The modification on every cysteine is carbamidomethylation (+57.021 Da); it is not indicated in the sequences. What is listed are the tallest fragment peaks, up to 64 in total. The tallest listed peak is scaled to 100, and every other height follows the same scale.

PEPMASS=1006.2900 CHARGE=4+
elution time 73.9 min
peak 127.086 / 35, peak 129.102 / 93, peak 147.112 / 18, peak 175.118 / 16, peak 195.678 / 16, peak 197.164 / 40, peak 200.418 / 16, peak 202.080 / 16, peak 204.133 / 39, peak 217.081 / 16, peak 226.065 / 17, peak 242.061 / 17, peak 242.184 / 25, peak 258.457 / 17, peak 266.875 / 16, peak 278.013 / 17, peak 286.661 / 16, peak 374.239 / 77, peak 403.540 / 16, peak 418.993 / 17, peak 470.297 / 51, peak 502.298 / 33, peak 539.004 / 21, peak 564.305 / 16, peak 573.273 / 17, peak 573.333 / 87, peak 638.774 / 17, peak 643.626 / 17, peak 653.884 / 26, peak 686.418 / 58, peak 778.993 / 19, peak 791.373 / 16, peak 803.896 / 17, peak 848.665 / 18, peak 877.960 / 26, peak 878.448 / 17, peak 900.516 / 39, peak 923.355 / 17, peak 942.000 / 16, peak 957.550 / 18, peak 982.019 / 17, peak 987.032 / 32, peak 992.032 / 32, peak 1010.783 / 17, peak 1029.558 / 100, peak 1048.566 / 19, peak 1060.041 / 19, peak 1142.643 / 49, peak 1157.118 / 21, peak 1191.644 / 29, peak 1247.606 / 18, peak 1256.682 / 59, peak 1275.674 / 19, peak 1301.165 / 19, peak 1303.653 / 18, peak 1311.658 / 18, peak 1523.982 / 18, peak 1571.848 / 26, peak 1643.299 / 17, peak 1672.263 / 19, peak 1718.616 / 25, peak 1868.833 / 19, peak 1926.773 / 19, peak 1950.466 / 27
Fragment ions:
mz,ion
147.112,y(1)
204.133,y(2)
374.239,y(4)
502.298,y(5)
573.333,y(6)
686.418,y(7)
900.516,y(9)
1029.558,y(10)
1142.643,y(11)
1256.682,y(12)
1191.644,y(22)(2+)
242.184,b(2)
470.297,b(4)
877.960,b(16)(2+)
942.000,b(17)(2+)
129.102,y(1)-H2O
217.081,int SE
Peptide: KILDSVGIEADDDRLNKVISELNGK(+43.01)NIEDVIAQGIGK (prob. 0.85); alternatively something unlisted (prob. 0.15)
Calculated mass: 4021.1332 Da
Precursor error: -0.6 ppm
Share of listed intensity explained: 47%
Bond coverage: 15 of 36
Protein: Large ribosomal subunit protein P2 (RPLP2, P05387)
Residues: 25-61
Residues the ladder does not order: K1-I2, L3-D4, S5-L15, V18-K25, D29-V30, G34-I35

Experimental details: The sample is from Homo sapiens. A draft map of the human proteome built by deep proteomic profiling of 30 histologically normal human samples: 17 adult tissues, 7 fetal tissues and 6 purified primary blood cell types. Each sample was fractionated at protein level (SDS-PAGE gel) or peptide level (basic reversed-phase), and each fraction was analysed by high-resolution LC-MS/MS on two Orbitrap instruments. Sample conditions: clinical group: histologically normal; time: fetal; material: ovary; extract: basic reversed-phase peptide fractionation; method: basic reversed-phase fractionation, LTQ Orbitrap Elite; fraction: 13. The enzyme used for digestion was trypsin. Precursor fragmentation: HCD.